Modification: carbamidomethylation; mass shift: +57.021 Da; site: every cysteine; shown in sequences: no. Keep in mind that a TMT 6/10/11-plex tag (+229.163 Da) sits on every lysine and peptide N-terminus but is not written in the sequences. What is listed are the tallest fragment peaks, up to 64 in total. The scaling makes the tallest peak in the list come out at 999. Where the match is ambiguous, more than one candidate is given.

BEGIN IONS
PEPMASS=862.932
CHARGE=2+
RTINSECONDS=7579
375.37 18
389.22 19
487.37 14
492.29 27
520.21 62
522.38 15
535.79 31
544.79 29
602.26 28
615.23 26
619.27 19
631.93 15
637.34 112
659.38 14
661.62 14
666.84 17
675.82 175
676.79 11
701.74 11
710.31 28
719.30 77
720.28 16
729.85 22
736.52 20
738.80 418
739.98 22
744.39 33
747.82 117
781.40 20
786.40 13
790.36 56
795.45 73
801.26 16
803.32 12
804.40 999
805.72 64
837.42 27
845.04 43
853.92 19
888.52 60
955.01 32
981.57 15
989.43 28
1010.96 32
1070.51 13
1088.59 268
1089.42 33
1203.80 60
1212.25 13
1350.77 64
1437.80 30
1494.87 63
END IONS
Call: EGAQEGSTVDFSGIV, probability 0.99
Explained intensity: 24%; Bonds covered: 8 of 14; Organism: Paratrimastix pyriformis; Precursor neutral mass: 1723.849 Da; Order not fixed by the main ion series: E1-E5, G6-S7, I14-V15
Annotation:
- y4, 375.37
- y5, 522.38
- y6, 637.34
- y7, 736.52
- b5, 744.39
- y8, 837.42
- b7, 888.52
- b8, 989.43
- b9, 1088.59
- b9 iso1, 1089.42
- b10, 1203.80
- b11, 1350.77
- b12, 1437.80
- b13, 1494.87

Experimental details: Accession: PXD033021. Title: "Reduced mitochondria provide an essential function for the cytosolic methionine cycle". The sample derives from Paratrimastix pyriformis. Proteins were subjected to digestion with trypsin. Fragment spectra were generated by CID and measured on Orbitrap Fusion. MS2 resolution: low (0.5 m/z tolerance).